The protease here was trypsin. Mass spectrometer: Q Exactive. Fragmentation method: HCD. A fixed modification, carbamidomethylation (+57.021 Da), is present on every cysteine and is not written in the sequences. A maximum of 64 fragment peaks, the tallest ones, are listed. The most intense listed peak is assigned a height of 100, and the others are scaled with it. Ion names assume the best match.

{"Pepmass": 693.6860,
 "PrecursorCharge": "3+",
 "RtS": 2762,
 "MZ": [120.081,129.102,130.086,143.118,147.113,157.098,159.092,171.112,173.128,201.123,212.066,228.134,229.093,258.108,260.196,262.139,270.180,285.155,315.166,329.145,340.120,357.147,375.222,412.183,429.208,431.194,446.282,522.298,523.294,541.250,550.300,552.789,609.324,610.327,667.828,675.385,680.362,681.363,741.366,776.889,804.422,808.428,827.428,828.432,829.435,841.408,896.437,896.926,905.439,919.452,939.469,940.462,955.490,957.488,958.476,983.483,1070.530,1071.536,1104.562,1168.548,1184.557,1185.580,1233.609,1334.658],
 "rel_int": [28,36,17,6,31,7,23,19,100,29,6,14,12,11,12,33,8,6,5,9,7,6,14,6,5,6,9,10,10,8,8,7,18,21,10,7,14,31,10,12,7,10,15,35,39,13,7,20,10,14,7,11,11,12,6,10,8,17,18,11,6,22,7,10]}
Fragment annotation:
y1 +K	147.113
y2 +L	260.196
y3 +W	446.282
y5 +TQ	675.385
y6 +E	804.422
y7 +D	919.452
y9 +GK	1104.562
y9++	552.789
y10 +E	1233.609
y11 +T	1334.658
y11++	667.828
y12++ +F	741.366
y13++ +A	776.889
y14++ +E	841.408
y15++ +Q	905.439
y17++ +GV	983.483
b2 +LG	171.112
b3 +V	270.180
y1-H2O	129.102
y1-NH3	130.086
y15-H2O++	896.437
y15-NH3++	896.926
b8-H2O	828.432
a2	143.118
int. GVQ	285.155
int. EGK	315.166
int. QEA	329.145
F immonium	120.081
W immonium	159.092
Peptide call: LGVQEAFTEGKDETQWLK [confident]
Modified residues: none | Chemical formula: C93H143N23O31 | Bonds covered: 15 of 17 | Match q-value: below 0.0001 | Precursor neutral mass: 2078.036 Da | Residues the ladder does not order: G10-K11, T14-Q15